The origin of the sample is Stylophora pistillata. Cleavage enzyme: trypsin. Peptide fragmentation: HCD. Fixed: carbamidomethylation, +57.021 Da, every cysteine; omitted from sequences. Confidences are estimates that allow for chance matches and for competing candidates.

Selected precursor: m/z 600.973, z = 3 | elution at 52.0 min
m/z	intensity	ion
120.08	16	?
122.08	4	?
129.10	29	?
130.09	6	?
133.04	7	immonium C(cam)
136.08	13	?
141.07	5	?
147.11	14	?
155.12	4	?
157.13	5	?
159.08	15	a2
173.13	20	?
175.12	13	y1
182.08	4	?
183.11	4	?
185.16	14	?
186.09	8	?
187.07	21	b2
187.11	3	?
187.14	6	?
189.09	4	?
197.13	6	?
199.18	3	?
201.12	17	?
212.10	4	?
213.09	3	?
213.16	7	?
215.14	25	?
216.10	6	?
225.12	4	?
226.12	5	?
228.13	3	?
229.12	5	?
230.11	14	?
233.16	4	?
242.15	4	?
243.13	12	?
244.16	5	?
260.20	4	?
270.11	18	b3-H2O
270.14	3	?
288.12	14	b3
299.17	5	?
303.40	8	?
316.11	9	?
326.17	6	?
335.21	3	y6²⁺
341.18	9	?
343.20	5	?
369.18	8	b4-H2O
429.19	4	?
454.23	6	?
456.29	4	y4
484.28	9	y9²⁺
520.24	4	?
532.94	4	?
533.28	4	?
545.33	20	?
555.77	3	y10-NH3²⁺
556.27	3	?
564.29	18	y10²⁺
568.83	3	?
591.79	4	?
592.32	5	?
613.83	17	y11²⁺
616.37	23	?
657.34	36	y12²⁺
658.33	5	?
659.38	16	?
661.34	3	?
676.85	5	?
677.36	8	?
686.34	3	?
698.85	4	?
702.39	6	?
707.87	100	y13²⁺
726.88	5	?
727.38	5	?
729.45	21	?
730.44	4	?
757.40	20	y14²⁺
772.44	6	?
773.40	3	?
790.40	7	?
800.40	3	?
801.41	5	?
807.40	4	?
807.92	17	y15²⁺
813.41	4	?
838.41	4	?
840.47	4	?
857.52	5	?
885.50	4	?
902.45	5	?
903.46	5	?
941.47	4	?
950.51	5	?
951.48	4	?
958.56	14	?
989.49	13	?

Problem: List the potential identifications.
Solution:
1) GETVTSVCPSNGRPIAR | confident

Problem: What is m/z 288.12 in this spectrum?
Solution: Assignment for m/z 288.12: b3, i.e. the first 3 residues (GET), charge 1+.

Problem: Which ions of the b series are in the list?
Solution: b2 and b3.